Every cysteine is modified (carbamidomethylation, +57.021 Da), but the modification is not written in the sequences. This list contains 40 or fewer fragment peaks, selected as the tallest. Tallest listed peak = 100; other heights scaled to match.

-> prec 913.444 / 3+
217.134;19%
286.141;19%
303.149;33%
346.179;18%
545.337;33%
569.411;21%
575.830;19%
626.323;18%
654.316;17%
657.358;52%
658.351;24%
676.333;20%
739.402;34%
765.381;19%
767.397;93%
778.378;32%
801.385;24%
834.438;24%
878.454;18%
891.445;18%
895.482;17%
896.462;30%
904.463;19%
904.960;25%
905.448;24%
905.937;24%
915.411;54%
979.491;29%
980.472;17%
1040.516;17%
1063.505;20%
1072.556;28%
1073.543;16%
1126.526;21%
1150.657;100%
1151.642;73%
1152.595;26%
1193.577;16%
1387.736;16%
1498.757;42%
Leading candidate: GLQVVEHACSVTSLMM[Oxidation]GETM[Oxidation]PSITK
Reliability: tentative
Next best: GLQVVEHACSVTSLM[Oxidation]MGETM[Oxidation]PSITK, doubtful
Same sequence; the site is what is uncertain.
Neutral mass: 2737.310 Da
Annotated peaks, taking the likeliest candidate: y5 (545.337); b8 (834.438); y9 (979.491); b10-18 (1063.505); y10 (1126.526)

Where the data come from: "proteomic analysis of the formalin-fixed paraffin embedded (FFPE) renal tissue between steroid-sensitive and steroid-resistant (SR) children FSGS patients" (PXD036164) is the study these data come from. Sample species: Homo sapiens. Conditions of this sample: material: kidney biopsy, formalin-fixed paraffin-embedded; clinical group: focal segmental glomerulosclerosis (children). Cleavage enzyme: trypsin. The instrument in this experiment was Q Exactive HF; ions were fragmented by HCD.